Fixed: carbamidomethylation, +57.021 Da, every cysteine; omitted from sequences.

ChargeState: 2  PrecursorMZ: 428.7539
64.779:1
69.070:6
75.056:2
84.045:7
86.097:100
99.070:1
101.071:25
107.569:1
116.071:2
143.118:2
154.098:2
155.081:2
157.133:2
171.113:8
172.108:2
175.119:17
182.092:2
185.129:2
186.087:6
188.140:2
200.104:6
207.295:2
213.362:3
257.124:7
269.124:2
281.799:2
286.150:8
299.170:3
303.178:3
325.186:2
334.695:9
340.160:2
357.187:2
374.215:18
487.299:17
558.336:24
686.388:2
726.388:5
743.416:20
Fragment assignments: 175.119: y1 +R | 303.178: y2 +Q | 374.215: y3 +A | 487.299: y4 +L | 558.336: y5 +A | 686.388: y6 +Q | 743.416: y7 +G | 171.113: b2 +IG | 299.170: b3 +Q | 286.150: y2-NH3 | 357.187: y3-NH3 | 726.388: y7-NH3 | 143.118: a2 | 157.133: int(AL-CO) | 172.108: int(QA-CO) | 185.129: int(AL) | 186.087: int(GQ) | 200.104: int(QA) | 257.124: int(GQA) | 84.045: immonium Q-NH3 | 86.097: immonium L/I | 101.071: immonium Q
First choice: IGQALAQR - near certain, 99%
PTMs: none; Molecular formula: C36H65N13O11; Calculated mass: 855.4926 Da; Mass error: +0.7 ppm; Matched intensity: 87%; Neutral mass: 855.493 Da

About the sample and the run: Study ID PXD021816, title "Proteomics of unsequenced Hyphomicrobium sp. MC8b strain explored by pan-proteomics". The specimen is from Hyphomicrobium sp. MC8b. Experimental condition: strain: MC8b; material: cells; medium: mineral minimal medium; time: exponential phase; genome: PRJEB40967. Proteins were cut into peptides with trypsin. Instrument used: Q Exactive HF.